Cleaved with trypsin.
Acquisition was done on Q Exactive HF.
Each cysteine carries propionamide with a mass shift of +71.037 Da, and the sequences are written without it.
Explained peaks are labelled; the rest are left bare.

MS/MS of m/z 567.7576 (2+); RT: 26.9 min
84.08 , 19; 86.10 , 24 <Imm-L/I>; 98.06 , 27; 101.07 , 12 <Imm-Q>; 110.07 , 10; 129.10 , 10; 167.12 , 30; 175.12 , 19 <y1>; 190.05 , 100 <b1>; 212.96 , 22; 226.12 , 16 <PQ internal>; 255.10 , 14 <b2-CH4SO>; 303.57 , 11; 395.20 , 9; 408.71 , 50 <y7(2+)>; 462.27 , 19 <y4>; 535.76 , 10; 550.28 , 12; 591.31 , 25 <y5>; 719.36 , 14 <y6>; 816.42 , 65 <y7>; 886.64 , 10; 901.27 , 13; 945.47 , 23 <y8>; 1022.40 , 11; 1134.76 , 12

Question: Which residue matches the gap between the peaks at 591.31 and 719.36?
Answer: Taking the difference yields 128.05, in agreement with glutamine (Q), residue mass 128.06.

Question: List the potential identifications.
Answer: [Acetyl]-M[Oxidation]EPQESSIR
Confidence in the match: high

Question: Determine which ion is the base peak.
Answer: Peak m/z 190.05 -> b1: the first residue (M), charge 1+.

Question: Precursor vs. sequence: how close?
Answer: Compared with the calculated m/z (567.7584), the error amounts to -1.4 ppm.

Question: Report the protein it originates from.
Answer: Small integral membrane protein 1 (SMIM1, G3N2Z1), residues 2 to 10.